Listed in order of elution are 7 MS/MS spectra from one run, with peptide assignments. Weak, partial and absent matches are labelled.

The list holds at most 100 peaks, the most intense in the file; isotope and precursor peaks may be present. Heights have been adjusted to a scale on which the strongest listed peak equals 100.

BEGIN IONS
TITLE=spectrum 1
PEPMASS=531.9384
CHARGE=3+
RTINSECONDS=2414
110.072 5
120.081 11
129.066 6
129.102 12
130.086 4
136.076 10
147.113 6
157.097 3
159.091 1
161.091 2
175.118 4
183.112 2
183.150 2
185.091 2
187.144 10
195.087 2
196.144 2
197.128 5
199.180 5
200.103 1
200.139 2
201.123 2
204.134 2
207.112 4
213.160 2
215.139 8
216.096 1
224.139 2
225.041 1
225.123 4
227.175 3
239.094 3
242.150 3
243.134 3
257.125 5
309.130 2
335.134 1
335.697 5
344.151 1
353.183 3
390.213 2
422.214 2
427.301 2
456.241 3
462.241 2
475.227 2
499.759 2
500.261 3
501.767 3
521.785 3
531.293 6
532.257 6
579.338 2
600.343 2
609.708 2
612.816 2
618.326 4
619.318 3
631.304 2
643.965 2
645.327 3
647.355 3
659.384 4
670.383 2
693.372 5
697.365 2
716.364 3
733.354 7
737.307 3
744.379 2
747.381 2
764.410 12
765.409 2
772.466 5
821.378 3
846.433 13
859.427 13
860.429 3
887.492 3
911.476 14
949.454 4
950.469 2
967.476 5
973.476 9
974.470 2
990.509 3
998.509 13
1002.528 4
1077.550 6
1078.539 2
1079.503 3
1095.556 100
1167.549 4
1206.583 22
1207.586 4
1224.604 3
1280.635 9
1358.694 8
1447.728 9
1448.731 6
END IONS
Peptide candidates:
- GAQLEPSFANRFEK, 99%
Modified residues: none | Matched intensity: 53% | Protein's organism: Candida albicans | Measured neutral mass: 1592.793 Da
Peak assignments: 120.081 [Imm-F], 129.066 [b2+], 129.102 [y1-H2O+], 130.086 [y1-NH3+], 147.113 [y1+], 157.097 [int PS-CO], 185.091 [int PS], 200.103 [int AQ], 215.139 [int LE-CO], 225.123 [int LE-H2O], 242.150 [int QL], 243.134 [int LE], 257.125 [b3+], 353.183 [b4-NH3+], 456.241 [y7++], 499.759 [y8++], 612.816 [y10++], 693.372 [y5+], 747.381 [y6-NH3+], 764.410 [y6+], 765.409 [y6+ isotope], 911.476 [y7+], 998.509 [y8+], 1077.550 [y9-H2O+], 1078.539 [y9-NH3+], 1095.556 [y9+], 1206.583 [y10-H2O+], 1207.586 [y10-H2O+ isotope], 1224.604 [y10+], 1447.728 [y12-H2O+], 1448.731 [y12-H2O+ isotope]

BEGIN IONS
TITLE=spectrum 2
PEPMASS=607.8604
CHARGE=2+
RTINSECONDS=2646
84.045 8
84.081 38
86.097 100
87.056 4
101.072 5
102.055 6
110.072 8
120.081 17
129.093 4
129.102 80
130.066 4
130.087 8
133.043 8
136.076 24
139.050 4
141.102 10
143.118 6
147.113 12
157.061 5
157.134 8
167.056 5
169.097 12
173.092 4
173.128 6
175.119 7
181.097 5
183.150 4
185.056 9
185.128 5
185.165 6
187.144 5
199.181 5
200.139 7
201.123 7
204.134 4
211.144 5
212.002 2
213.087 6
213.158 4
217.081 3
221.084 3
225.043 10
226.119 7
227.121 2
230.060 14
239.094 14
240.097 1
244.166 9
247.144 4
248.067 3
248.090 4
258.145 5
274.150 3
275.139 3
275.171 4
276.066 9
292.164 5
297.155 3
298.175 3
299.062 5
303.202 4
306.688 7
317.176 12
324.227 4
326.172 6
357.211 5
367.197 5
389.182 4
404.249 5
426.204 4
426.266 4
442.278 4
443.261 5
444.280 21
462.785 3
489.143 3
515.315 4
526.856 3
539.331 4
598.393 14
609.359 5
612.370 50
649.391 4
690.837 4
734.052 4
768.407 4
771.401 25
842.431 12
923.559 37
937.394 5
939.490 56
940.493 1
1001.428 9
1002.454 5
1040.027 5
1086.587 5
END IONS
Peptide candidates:
- KYPDLPIIAGK, 99%
Modified residues: none | Matched intensity: 37% | Protein's organism: Candida albicans | Measured neutral mass: 1213.706 Da
Peak assignments: 84.081 [Imm-K-NH3], 86.097 [Imm-L/I], 129.102 [y1-H2O+], 130.087 [y1-NH3+], 136.076 [Imm-Y], 147.113 [y1+], 204.134 [y2+], 258.145 [y3-NH3+], 275.139 [b2-NH3+], 275.171 [y3+], 292.164 [b2+], 324.227 [int LPI], 326.172 [int PDL], 598.393 [y6+], 649.391 [int PDLPII], 923.559 [y9+]
Another precursor seems to contribute: C[Carbamidomethyl]DPAGYFTGVK, 2+, precursor 607.78. Ions: 276.066 [b2+], 303.202 [y3+], 404.249 [y4+], 771.401 [y7+], 939.490 [y9+]

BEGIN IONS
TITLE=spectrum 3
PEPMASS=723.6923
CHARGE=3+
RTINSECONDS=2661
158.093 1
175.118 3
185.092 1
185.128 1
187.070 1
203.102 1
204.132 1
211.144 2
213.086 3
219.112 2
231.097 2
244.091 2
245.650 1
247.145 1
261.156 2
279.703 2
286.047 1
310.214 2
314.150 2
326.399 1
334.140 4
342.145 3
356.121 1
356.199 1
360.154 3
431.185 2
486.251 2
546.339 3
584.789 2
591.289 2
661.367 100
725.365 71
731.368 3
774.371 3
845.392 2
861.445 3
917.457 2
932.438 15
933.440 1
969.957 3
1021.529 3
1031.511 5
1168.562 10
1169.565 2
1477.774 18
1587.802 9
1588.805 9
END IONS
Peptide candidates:
- ETFADQPLVHVSAGVENNNK, 90%
Modified residues: none | Matched intensity: 24% | Protein's organism: Candida albicans | Measured neutral mass: 2168.055 Da
Peak assignments: 203.102 [a2+], 213.086 [b2-H2O+], 231.097 [b2+], 261.156 [y2+], 310.214 [int PLV], 334.140 [int FAD], 360.154 [b3-H2O+], 546.339 [int PLVHV], 584.789 [y11++], 774.371 [y7+], 932.438 [y9+], 933.440 [y9+ isotope], 1031.511 [y10+], 1168.562 [y11+], 1169.565 [y11+ isotope], 1477.774 [y14+]

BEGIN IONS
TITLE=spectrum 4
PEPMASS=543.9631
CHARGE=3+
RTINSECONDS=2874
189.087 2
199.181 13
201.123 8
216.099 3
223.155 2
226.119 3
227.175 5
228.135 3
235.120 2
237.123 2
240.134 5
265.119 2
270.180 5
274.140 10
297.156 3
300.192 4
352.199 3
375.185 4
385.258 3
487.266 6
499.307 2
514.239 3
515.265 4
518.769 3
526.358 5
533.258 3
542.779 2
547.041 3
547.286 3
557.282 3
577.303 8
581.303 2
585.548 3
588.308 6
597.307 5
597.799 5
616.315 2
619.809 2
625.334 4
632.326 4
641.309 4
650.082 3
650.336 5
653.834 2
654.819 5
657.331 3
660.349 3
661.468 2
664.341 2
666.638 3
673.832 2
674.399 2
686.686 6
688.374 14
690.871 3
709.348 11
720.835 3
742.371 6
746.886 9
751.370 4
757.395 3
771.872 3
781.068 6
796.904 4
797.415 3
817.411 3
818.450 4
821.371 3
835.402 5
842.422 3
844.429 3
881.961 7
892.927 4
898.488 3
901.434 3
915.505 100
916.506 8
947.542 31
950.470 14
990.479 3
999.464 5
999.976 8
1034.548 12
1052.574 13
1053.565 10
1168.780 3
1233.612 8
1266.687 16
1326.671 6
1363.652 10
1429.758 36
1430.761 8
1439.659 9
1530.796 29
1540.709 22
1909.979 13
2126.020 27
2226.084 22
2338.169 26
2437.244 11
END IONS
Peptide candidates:
- VTYTLHPTFANPIR, 99%
Modified residues: none | Matched intensity: 34% | Protein's organism: Candida albicans | Measured neutral mass: 1628.867 Da
Peak assignments: 201.123 [b2+], 352.199 [int TLH], 385.258 [y3+], 499.307 [y4+], 515.265 [int YTLH], 557.282 [b10-H2O++], 625.334 [y11-NH3++], 757.395 [y13-NH3++], 818.450 [y7+], 898.488 [y8-NH3+], 915.505 [y8+], 916.506 [y8+ isotope], 1034.548 [y9-H2O+], 1052.574 [y9+], 1266.687 [y11+], 1429.758 [y12+], 1430.761 [y12+ isotope], 1530.796 [y13+]

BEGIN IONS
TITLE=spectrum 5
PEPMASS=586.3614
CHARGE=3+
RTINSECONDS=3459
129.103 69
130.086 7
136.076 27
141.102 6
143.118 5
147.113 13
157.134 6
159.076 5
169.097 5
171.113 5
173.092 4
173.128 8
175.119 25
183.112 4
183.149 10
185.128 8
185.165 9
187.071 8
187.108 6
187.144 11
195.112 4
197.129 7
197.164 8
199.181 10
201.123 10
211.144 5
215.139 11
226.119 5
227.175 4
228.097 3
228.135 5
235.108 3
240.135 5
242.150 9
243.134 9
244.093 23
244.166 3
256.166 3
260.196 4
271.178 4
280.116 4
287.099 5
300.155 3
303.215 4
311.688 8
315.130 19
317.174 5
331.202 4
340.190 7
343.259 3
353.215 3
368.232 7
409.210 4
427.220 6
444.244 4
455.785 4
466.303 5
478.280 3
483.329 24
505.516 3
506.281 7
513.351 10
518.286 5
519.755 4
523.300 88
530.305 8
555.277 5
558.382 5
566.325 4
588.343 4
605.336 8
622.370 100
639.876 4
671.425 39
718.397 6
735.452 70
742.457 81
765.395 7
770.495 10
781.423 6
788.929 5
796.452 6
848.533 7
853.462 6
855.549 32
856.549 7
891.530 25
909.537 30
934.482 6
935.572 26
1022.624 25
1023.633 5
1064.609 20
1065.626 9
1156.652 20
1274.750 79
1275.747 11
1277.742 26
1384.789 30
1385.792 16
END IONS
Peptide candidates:
- KIIQPLESLLVGYKR, 99%
Modified residues: none | Matched intensity: 54% | Protein's organism: Candida albicans | Measured neutral mass: 1756.062 Da
Peak assignments: 136.076 [Imm-Y], 173.128 [int SL-CO], 175.119 [y1+], 183.112 [int SL-H2O], 183.149 [int PL-CO], 199.181 [int II-CO], 201.123 [int SL], 211.144 [int PL], 215.139 [int LE-CO], 226.119 [int QP], 227.175 [int II], 242.150 [int IQ], 243.134 [int LE], 303.215 [y2+], 311.688 [y5++], 340.190 [int PLE], 368.232 [y6++], 427.220 [int PLES], 466.303 [b4-NH3+], 483.329 [b4+], 523.300 [y4+], 605.336 [y5-NH3+], 622.370 [y5+], 735.452 [y6+], 848.533 [y7+], 891.530 [b8-H2O+], 909.537 [b8+], 935.572 [y8+], 1022.624 [b9+], 1023.633 [b9+ isotope], 1064.609 [y9+], 1274.750 [y11+], 1275.747 [y11+ isotope], 1384.789 [y12-H2O+], 1385.792 [y12-H2O+ isotope]

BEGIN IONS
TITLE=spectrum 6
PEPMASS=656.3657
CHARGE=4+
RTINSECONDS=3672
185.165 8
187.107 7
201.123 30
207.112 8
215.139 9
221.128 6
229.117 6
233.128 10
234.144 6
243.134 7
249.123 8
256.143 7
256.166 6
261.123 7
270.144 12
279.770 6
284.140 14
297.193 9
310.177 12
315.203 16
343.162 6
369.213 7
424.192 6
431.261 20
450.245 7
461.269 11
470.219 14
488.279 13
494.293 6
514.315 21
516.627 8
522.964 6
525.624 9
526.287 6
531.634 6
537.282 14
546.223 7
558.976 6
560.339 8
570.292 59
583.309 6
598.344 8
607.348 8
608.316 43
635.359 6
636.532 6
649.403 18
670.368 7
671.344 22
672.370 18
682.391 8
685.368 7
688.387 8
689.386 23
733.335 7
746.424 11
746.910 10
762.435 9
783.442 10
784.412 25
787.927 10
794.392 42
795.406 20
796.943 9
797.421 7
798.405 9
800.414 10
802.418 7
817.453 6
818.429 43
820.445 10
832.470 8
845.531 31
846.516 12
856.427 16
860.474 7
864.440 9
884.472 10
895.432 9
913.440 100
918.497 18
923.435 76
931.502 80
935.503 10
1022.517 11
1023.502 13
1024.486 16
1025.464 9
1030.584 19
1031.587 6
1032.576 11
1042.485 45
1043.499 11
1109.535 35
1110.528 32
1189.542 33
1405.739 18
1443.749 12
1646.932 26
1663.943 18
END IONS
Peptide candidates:
- RFPITGFRKPYQTVLEEVNLSK, 99%
Modified residues: none | Matched intensity: 23% | Protein's organism: Candida albicans | Measured neutral mass: 2621.434 Da
Peak assignments: 234.144 [y2+], 343.162 [int EVN], 369.213 [int PITG], 461.269 [y4+], 488.279 [b8++], 514.315 [b4+], 531.634 [b13+++], 560.339 [y5+], 598.344 [b5-NH3+], 672.370 [b6+], 682.391 [b11++], 688.387 [b17+++], 689.386 [y6+], 746.424 [b12++], 787.927 [b13-H2O++], 796.943 [b13++], 800.414 [y7-H2O+], 802.418 [b7-NH3+], 818.429 [y7+], 931.502 [y8+], 1030.584 [y9+], 1031.587 [y9+ isotope], 1405.739 [y12-NH3+]
Another precursor seems to contribute: SLSVEWASFGAR, 2+, precursor 655.33. Ions: 201.123 [b2+], 450.245 [y4+], 537.282 [y5+], 608.316 [y6+], 794.392 [y7+], 923.435 [y8+], 1109.535 [y10+]

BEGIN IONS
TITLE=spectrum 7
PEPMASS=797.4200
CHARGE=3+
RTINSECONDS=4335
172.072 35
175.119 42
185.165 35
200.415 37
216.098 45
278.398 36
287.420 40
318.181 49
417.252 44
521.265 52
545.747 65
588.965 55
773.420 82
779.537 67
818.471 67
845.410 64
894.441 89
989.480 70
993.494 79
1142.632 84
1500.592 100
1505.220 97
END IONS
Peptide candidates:
- VAFVAGDITDPATSNIAVETAISK, 60%
- another sequence or form, 40%
Measured neutral mass: 2389.238 Da
Peak assignments: 318.181 [b3+], 417.252 [b4+], 773.420 [b8+], 818.471 [y8+], 989.480 [b10+]

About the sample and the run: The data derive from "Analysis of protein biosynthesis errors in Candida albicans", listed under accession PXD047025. Sample: Candida albicans. Sample details: strain: T0; genotype: wild type; material: cells; medium: YPD; time: exponential phase (OD 1.0-1.5). Protease: trypsin. Acquisition instrument: Q Exactive.